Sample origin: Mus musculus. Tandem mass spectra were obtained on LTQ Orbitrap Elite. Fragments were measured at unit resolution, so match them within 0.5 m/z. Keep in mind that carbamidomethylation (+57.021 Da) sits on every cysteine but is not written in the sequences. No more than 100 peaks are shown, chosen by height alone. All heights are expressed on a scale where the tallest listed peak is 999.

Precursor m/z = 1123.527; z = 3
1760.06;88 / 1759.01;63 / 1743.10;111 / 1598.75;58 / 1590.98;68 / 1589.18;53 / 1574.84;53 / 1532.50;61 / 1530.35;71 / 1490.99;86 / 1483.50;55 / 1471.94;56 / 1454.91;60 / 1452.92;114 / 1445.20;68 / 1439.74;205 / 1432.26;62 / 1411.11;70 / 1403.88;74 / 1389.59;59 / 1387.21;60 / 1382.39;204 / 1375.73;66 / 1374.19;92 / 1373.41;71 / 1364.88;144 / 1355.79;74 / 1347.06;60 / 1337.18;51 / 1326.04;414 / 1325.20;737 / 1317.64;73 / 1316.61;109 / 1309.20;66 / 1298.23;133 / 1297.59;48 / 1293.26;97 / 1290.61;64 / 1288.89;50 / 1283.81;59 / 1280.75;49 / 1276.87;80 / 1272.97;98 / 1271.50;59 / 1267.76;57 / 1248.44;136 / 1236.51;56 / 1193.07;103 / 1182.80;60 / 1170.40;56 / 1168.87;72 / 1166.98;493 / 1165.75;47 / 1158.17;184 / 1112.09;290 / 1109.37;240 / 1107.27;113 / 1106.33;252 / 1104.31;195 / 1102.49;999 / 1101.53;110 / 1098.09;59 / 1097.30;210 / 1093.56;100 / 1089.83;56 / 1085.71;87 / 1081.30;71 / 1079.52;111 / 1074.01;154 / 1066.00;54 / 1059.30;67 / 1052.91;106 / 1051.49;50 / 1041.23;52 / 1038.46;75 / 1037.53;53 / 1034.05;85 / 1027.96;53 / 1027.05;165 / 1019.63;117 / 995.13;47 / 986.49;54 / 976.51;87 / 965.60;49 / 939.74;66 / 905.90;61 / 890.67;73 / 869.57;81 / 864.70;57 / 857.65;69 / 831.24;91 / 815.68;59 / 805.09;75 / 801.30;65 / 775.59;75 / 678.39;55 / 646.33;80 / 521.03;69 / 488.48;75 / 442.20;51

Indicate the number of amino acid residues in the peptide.
33 residues in total.

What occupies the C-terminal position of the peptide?
That is arginine (R).

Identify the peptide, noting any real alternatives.
* (-nh3)-CFSIDNPGYEPEVVAVHPGGDTVAVGGTDGNVR - 0.99

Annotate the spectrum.
805.09 y17(2+) | 939.74 y20(2+) | 1037.53 b9 | 1102.49 y23(2+) | 1166.98 y24(2+) | 1248.44 y25(2+) or b24(2+) | 1276.87 y26(2+) | 1297.59 b25(2+) | 1325.20 y27(2+) | 1382.39 y28(2+) | 1439.74 y29(2+) | 1490.99 b30(2+)

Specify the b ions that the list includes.
b9, b25 and b30.